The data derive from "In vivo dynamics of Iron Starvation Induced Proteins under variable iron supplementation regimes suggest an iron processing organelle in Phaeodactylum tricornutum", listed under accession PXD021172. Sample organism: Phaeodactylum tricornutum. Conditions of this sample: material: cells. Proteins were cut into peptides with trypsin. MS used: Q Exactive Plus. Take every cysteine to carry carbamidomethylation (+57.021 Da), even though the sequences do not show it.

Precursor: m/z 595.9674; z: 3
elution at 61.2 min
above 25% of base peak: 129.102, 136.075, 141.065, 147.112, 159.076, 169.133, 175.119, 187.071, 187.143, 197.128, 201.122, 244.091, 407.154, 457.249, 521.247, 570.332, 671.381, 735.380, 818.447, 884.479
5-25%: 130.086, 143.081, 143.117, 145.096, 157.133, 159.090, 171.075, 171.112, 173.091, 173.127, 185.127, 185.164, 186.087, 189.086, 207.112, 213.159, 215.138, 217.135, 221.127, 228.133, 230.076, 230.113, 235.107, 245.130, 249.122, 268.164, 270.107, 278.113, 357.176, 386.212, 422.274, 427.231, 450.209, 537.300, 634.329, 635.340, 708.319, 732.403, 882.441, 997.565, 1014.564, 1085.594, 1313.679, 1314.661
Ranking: {"STYNEIPVFTIAQM[+15.9949]R": "very strong"}
Modifications: oxidation on M14
Elemental formula: C79H124N20O25S
Monoisotopic mass: 1784.8767 Da
Bond coverage: 8 of 14
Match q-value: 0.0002
Protein: Uncharacterized protein (PHATR_54197, B5Y5F3)
Position in protein: 227-241
Residues whose order the peaks leave open: S1-T2, Y3-I6, P7-V8, Q13-M14
Interpreted peaks: 136.075 -> immonium Y; 457.249 -> y4-CH4SO; 521.247 -> y4; 818.447 -> y7-CH4SO; 671.381 -> y6-CH4SO; 175.119 -> y1; 735.380 -> y6; 570.332 -> y5-CH4SO; 407.154 -> int(YNE); 634.329 -> y5; 882.441 -> y7; 1014.564 -> y9-CH4SO; 386.212 -> y3-CH4SO; 450.209 -> y3; 189.086 -> b2; 357.176 -> int(NEI); 171.075 -> b2-H2O; 708.319 -> b6